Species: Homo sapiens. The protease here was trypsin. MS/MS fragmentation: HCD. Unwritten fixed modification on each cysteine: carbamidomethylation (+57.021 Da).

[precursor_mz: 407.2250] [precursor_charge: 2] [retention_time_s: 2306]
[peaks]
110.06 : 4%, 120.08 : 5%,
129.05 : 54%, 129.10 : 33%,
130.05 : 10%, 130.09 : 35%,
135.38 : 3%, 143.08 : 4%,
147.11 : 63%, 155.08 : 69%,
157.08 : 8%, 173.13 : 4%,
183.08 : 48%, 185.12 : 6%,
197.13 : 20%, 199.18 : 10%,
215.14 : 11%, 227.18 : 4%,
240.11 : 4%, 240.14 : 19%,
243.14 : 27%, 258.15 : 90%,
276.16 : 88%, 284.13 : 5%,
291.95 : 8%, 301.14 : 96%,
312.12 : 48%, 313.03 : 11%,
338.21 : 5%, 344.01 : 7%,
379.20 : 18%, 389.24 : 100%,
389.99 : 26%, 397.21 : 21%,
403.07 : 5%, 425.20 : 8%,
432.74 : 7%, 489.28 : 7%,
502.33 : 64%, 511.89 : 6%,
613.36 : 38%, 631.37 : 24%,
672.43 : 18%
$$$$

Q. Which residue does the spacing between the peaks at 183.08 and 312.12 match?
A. The observed gap, 129.04, agrees with the residue mass of glutamate (E), 129.04.

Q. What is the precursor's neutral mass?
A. A neutral mass of 812.435 Da follows from (m/z − 1.00728) × 2.

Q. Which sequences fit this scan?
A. [Gln->pyro-Glu]-QAELLEK (confidence 0.99)

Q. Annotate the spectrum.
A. 129.10 [y1-18] | 130.09 [y1-17] | 147.11 [y1] | 155.08 [a2] | 183.08 [b2] | 199.18 [internal LL-28] | 215.14 [internal EL-28] | 227.18 [internal LL] | 243.14 [internal EL] | 258.15 [y2-18] | 276.16 [y2] | 284.13 [a3] | 312.12 [b3] | 389.24 [y3] | 397.21 [a4] | 425.20 [b4] | 502.33 [y4] | 613.36 [y5-18] | 631.37 [y5]

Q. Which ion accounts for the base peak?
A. The signal at m/z 389.24 corresponds to y3, namely the last 3 residues (LEK), charge 1+.

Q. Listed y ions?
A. y1, y2, y3, y4 and y5.